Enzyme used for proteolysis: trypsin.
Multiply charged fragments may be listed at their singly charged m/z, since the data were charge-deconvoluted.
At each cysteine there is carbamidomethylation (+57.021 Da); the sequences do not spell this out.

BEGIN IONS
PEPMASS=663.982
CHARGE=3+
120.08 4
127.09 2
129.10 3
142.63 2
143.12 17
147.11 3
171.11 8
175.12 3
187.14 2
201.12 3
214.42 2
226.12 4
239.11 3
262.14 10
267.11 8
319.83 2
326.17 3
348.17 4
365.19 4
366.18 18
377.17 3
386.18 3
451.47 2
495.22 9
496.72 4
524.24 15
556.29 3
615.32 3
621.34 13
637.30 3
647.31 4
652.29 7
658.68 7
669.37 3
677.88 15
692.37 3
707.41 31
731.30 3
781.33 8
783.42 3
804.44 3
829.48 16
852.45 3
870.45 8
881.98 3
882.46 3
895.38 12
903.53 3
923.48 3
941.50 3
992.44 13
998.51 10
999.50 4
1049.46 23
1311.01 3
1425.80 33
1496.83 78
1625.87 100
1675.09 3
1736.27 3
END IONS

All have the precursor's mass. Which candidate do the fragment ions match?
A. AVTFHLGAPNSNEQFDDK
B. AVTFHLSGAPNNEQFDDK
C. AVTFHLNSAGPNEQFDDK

Option: C; peptide: AVTFHLNSAGPNEQFDDK. Matched b and y ions: 10 for A, 10 for B and 17 for C.

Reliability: confident, 99%
Fragment ions:
ion	m/z
y1 +K	147.11
y2 +D	262.14
y3 +D	377.17
y4 +F	524.24
y5 +Q	652.29
y6 +E	781.33
y7 +N	895.38
y8 +P	992.44
y8++	496.72
y9 +G	1049.46
b2 +AV	171.11
b5 +TFH	556.29
b6 +L	669.37
b7 +N	783.42
b8 +S	870.45
b9 +A	941.50
b10 +G	998.51
y1-H2O	129.10
b8-H2O	852.45
b9-H2O	923.48
a2	143.12
int AGP	226.12
int HLN	365.19
int TFH	386.18
int PNEQFD	731.30
immonium F	120.08